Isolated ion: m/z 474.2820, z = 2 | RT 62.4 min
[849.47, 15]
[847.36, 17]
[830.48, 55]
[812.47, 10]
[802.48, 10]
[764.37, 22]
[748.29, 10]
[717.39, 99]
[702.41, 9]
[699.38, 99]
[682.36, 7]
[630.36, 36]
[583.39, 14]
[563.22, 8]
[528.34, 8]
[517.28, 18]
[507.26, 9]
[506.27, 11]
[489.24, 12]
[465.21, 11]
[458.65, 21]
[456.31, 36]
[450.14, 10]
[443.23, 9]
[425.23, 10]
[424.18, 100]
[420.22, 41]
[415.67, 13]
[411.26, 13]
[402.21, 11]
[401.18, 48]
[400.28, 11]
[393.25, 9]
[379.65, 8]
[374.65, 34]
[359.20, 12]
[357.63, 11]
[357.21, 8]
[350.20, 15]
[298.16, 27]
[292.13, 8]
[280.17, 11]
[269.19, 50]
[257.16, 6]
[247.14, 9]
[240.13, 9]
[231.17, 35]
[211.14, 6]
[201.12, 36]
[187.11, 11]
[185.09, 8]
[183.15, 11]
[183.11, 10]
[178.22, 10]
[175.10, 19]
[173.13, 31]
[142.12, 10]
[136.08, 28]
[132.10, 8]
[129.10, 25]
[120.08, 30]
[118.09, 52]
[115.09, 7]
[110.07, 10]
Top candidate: KQYPISLV, 99%
Share of listed intensity explained: 41%
Backbone bonds with an ion: 6 of 7
Neutral mass: 946.549 Da
Order taken from the database: K1-Q2
Ions assigned: {"118.09": "y1", "136.08": "immonium Y", "231.17": "y2", "240.13": "b2-NH3", "257.16": "b2", "350.20": "b6-H2O^2", "359.20": "b6^2", "402.21": "b3-H2O", "411.26": "int. PISL", "420.22": "b3", "517.28": "b4", "528.34": "y5", "630.36": "b5", "699.38": "b6-H2O", "717.39": "b6", "802.48": "a7", "812.47": "b7-H2O", "830.48": "b7"}

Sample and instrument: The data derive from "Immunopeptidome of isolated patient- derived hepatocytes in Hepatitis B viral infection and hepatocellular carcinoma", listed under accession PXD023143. Organism of origin: Homo sapiens. Conditions of this sample: extract: HLA-I bound peptides (immunoprecipitation). Prep note: protease digestion skipped. MS2 spectra: HCD, acquired on Orbitrap Fusion Lumos.